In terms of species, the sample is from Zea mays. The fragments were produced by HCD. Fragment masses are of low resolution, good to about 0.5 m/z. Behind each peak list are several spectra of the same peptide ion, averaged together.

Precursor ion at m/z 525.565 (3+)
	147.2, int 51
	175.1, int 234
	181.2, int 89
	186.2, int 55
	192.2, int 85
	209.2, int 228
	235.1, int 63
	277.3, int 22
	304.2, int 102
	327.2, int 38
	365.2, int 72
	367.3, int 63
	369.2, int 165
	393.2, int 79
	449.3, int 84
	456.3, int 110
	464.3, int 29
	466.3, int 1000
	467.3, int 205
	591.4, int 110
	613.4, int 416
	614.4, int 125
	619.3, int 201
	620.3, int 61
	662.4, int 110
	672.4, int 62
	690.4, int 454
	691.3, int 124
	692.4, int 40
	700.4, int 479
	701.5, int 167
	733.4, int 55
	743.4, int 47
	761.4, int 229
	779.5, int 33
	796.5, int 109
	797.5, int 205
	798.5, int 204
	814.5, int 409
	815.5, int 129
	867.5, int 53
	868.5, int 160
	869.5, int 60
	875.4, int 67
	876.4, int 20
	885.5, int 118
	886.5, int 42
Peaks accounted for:
- 175.1: y_1
- 466.3: y_3
- 613.4: y_4
- 700.4: y_5
- 814.5: y_6
- 885.5: y_7
- 209.2: b_2
- 369.2: b_3
- 456.3: b_4
- 619.3: b_5
- 690.4: b_6
- 761.4: b_7
- 875.4: b_8
- 449.3: y_3-NH3
- 796.5: y_6-H2O
- 797.5: y_6-NH3
- 867.5: y_7-H2O
- 868.5: y_7-NH3
- 672.4: b_6-H2O
- 181.2: a_2
- 591.4: a_5
- 467.3: y_3 isotope
- 614.4: y_4 isotope
- 620.3: b_5 isotope
- 691.3: b_6 isotope
- 701.5: y_5 isotope
- 815.5: y_6 isotope
- 869.5: y_7-NH3 isotope
- 876.4: b_8 isotope
- 886.5: y_7 isotope
Candidates, best first:
- AHC(cam)SYAANSFYQR | 0.99
PTMs: carbamidomethylation on C3
Calculated monoisotopic mass: 1573.6732 Da